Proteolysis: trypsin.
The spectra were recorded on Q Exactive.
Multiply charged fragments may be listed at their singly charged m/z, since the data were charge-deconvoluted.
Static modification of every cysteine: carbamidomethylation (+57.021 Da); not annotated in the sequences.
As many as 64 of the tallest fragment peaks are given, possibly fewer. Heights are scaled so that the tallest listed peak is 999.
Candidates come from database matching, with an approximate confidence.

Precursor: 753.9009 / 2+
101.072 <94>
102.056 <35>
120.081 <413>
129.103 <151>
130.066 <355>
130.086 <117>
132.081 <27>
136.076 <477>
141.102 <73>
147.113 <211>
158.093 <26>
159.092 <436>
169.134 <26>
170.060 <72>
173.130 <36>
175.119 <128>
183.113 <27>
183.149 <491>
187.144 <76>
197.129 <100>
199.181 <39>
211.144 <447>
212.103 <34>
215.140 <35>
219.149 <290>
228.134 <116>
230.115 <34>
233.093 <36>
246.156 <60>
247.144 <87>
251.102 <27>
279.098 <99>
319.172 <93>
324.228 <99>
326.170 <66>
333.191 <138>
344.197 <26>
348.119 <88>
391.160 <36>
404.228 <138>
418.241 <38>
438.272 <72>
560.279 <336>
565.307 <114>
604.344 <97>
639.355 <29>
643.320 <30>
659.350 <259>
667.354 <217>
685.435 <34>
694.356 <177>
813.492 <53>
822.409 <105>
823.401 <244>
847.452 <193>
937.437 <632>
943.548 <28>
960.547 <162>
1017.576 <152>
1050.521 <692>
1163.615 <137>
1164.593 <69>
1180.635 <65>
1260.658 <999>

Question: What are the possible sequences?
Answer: VFPLLNEEFVGSR (0.99)

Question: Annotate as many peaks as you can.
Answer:
1260.658 → y11
1050.521 → y9
937.437 → y8
120.081 → imm. F
219.149 → a2
823.401 → y7
694.356 → y6
1163.615 → y10
175.119 → y1
565.307 → y5
324.228 → int PLL
319.172 → y3
247.144 → b2
438.272 → int PLLN
418.241 → y4
102.056 → imm. E
344.197 → b3
158.093 → y1-17

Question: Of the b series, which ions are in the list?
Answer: b2 and b3.

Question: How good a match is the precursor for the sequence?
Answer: m/z calculated: 753.9012. Resulting error: -0.4 ppm.